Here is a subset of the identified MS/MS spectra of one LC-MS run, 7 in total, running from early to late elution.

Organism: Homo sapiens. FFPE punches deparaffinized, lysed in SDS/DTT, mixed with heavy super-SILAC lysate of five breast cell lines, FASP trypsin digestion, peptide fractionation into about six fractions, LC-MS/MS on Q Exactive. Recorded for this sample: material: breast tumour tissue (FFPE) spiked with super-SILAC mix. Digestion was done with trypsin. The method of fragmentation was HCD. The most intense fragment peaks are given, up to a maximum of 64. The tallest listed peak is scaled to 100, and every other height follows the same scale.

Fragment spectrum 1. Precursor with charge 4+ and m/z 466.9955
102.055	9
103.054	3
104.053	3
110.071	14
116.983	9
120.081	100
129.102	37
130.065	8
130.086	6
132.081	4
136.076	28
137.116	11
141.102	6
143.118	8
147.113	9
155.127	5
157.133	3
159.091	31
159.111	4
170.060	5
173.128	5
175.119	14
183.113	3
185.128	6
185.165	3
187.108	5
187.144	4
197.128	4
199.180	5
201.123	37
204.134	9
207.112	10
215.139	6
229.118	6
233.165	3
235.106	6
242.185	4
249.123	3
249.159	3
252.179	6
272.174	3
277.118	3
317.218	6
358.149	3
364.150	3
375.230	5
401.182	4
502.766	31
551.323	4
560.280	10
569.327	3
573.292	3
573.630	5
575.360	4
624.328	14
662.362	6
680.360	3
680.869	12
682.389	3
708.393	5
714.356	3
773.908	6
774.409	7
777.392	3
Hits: {"FGNWLKDARDWTISR": "almost certain"}
Bond coverage: 9 of 14
Labelled peaks: 120.081 Imm-F, 159.091 Imm-W, 175.119 y1, 358.149 internal-GNW, 502.766 y8 2+, 560.280 y9 2+, 573.292 y14 3+, 573.630 y14 3+ 13C, 624.328 y10 2+, 662.362 y5, 680.869 y11 2+, 773.908 y12 2+, 774.409 y12 2+ 13C, 777.392 y6

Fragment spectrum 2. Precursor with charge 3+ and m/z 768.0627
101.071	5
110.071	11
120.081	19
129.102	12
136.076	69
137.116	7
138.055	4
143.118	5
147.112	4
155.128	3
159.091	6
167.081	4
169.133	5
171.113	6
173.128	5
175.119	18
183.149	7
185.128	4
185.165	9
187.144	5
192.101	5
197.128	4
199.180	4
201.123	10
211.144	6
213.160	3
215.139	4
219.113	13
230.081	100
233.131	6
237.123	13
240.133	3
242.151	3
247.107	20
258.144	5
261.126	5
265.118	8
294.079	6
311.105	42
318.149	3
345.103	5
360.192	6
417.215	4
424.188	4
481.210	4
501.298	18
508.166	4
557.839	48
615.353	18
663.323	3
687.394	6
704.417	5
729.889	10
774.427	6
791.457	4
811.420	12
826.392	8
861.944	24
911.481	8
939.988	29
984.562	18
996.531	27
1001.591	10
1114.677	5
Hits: {"YM[+15.9949]IGVTYGGDDIPLSPYRIR": "almost certain"}
Bond coverage: 12 of 19
Labelled peaks: 136.076 Imm-Y, 143.118 internal-IG-CO, 171.113 internal-IG, 173.128 internal-VT-CO, 175.119 y1, 183.149 internal-IP-CO, 201.123 internal-VT, 211.144 internal-IP, 233.131 internal-M[+15.9949]I-CO, 237.123 internal-TY-CO, 240.133 internal-GVT-H2O, 247.107 b2-CH4SO, 258.144 internal-GVT, 261.126 internal-M[+15.9949]I, 265.118 internal-TY, 311.105 b2, 318.149 internal-M[+15.9949]IG, 345.103 internal-GGDD, 360.192 b3-CH4SO, 417.215 b4-CH4SO, 424.188 b3, 481.210 b4, 501.298 y8 2+, 557.839 y9 2+, 615.353 y10 2+, 663.323 b6-H2O, 687.394 y5-NH3, 704.417 y5, 729.889 y13 2+, 774.427 y6-NH3, 791.457 y6, 811.420 y14 2+, 861.944 y15 2+, 911.481 y16 2+, 939.988 y17 2+, 984.562 y8-NH3, 996.531 y18 2+, 1001.591 y8, 1114.677 y9

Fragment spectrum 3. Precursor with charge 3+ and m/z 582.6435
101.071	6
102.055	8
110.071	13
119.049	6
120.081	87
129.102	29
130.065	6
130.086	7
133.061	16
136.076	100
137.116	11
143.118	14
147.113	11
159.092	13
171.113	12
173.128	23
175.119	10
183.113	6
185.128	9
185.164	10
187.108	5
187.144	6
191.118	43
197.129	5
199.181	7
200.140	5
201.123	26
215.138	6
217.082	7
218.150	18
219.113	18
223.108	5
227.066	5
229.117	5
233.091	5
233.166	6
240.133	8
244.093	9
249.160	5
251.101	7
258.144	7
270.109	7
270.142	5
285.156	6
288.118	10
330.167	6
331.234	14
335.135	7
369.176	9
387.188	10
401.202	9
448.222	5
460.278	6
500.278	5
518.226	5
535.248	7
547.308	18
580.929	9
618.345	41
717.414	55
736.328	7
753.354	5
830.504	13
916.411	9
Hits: {"AFYSLGNYIVASEIAK": "almost certain"}
Bond coverage: 10 of 15
Labelled peaks: 102.055 Imm-E, 120.081 Imm-F, 129.102 y1-H2O, 130.086 y1-NH3, 136.076 Imm-Y, 143.118 internal-LG-CO, 147.113 y1, 171.113 internal-LG, 185.128 internal-IA, 191.118 a2, 200.140 y2-H2O, 201.123 y2-NH3, 217.082 internal-SE, 218.150 y2, 219.113 b2, 223.108 internal-YS-CO, 233.091 internal-YS-H2O, 240.133 internal-SLG-H2O, 251.101 internal-YS, 258.144 internal-SLG, 270.109 internal-ASE-H2O, 285.156 internal-LGN, 288.118 internal-ASE, 330.167 internal-SEI, 331.234 y3, 335.135 internal-GNY, 387.188 internal-VASE, 401.202 internal-ASEI, 448.222 internal-LGNY, 460.278 y4, 547.308 y5, 618.345 y6, 717.414 y7, 736.328 b7-NH3, 753.354 b7, 830.504 y8

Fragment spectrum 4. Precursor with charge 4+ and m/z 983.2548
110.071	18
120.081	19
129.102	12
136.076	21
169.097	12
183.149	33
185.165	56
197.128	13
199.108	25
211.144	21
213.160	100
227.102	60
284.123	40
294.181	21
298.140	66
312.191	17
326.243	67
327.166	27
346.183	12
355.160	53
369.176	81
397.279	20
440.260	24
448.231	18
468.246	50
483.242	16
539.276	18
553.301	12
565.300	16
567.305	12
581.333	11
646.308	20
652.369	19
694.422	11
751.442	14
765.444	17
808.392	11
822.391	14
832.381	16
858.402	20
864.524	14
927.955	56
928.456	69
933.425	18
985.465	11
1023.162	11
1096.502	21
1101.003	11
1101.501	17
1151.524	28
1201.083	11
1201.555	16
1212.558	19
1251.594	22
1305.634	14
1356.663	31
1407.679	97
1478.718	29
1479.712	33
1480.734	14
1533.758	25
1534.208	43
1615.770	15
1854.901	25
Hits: {"VILAPEAAVPEGAPITVTC[+57.0215]ADPAAHAPTLYTWYHNGR": "almost certain"}
Bond coverage: 23 of 36
Labelled peaks: 110.071 Imm-H, 136.076 Imm-Y, 169.097 internal-AP, 183.149 internal-PI-CO, 185.165 a2, 197.128 internal-VP, 199.108 internal-PT, 211.144 internal-PI, 213.160 b2, 227.102 internal-PE, 284.123 internal-PEG, 294.181 internal-PIT-H2O, 298.140 internal-APE, 312.191 internal-PIT, 326.243 b3, 346.183 y3, 355.160 internal-PEGA, 369.176 internal-APEA, 397.279 b4, 448.231 internal-PAAHA, 468.246 internal-PEAAV, 483.242 y4, 565.300 internal-PEAAVP, 646.308 y5, 694.422 b7, 765.444 b8, 808.392 y13 2+, 832.381 y6, 864.524 b9, 927.955 y16 2+, 928.456 y25 3+, 933.425 y7, 985.465 y17 2+, 1096.502 y8, 1101.003 y19 2+, 1101.501 y19 2+ 13C, 1151.524 y20 2+, 1201.083 y21 2+, 1251.594 y22 2+, 1356.663 y24 2+, 1407.679 y11, 1478.718 y12, 1479.712 y12 13C, 1533.758 y28 2+, 1615.770 y13, 1854.901 y16

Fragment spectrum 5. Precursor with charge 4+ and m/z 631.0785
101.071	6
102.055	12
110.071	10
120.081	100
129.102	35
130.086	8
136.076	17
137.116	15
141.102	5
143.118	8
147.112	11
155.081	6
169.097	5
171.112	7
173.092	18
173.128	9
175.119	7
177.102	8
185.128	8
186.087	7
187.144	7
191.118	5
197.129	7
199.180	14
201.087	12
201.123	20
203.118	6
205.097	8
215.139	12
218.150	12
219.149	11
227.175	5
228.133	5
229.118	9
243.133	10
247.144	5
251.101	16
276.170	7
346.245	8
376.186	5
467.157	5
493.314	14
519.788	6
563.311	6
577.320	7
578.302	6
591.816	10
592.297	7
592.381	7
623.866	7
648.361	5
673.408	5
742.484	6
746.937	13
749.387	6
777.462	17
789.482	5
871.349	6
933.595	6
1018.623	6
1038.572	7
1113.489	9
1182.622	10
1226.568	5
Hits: {"FGM[+15.9949]DFKEIELIGSGGFGQVFKAK": "almost certain"}
Bond coverage: 13 of 22
Labelled peaks: 101.071 Imm-Q, 102.055 Imm-E, 120.081 Imm-F, 129.102 y1-H2O, 130.086 y1-NH3, 143.118 internal-IG-CO, 147.112 y1, 171.112 internal-IG, 177.102 a2, 186.087 internal-GQ, 199.180 internal-LI-CO, 201.123 y2-NH3, 205.097 b2, 215.139 internal-EI-CO, 218.150 y2, 219.149 internal-VF-CO, 227.175 internal-LI, 228.133 internal-QV, 243.133 internal-EI, 247.144 internal-VF, 276.170 internal-FK, 346.245 y3, 467.157 b4, 493.314 y4, 519.788 y10 2+, 563.311 y11 2+, 591.816 y12 2+, 592.381 y5, 648.361 y13 2+, 777.462 y7, 1038.572 y10, 1113.489 b9, 1182.622 y12, 1226.568 b10

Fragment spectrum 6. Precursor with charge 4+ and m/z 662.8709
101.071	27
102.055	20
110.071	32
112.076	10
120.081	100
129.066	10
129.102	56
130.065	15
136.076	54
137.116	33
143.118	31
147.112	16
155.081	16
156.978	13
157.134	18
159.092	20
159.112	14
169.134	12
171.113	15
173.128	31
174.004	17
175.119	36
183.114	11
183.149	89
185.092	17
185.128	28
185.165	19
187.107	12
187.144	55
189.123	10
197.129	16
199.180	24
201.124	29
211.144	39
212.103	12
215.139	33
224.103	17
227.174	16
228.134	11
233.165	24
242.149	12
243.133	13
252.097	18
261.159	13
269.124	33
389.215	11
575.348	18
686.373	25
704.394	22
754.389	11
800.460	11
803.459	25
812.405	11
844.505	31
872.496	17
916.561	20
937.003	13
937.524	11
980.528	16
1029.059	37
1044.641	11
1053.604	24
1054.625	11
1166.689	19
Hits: {"NGPLPIPSEGSGFTKLHLVESLLSR": "almost certain"}
Bond coverage: 13 of 24
Labelled peaks: 102.055 Imm-E, 110.071 Imm-H, 120.081 Imm-F, 175.119 y1, 252.097 b3-NH3, 269.124 b3, 575.348 y5, 686.373 y19 3+, 704.394 y6, 800.460 y14 2+, 803.459 y7, 872.496 y16 2+, 916.561 y8, 937.003 y17 2+, 980.528 y18 2+, 1029.059 y19 2+, 1053.604 y9, 1166.689 y10

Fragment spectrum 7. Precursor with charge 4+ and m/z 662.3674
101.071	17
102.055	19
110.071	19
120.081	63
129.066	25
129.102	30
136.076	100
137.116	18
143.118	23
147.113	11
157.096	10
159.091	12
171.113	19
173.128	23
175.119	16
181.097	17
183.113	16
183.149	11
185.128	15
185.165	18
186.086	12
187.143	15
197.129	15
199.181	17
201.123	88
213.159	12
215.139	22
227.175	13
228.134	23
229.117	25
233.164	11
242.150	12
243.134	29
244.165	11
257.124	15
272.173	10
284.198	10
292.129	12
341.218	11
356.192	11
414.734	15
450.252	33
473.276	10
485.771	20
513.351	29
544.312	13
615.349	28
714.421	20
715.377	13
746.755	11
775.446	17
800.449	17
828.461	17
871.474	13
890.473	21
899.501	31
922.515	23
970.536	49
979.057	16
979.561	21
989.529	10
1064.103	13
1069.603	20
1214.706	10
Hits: {"DLYQGLLLQRVPFNVDFDKLPR": "highly likely"}
Bond coverage: 10 of 21
Labelled peaks: 101.071 Imm-Q, 120.081 Imm-F, 136.076 Imm-Y, 143.118 internal-GL-CO, 171.113 internal-GL, 175.119 y1, 186.086 internal-QG, 197.129 internal-VP, 199.181 internal-LL-CO, 201.123 a2, 227.175 internal-LL, 229.117 b2, 242.150 internal-LQ, 272.173 y2, 284.198 internal-GLL, 292.129 internal-YQ, 513.351 y4, 615.349 y15 3+, 715.377 y12-NH3 2+, 775.446 y6, 890.473 y7, 899.501 b8-NH3, 922.515 y15 2+, 970.536 y16-NH3 2+, 979.057 y16 2+, 979.561 y16 2+ 13C, 989.529 y8, 1064.103 y18 2+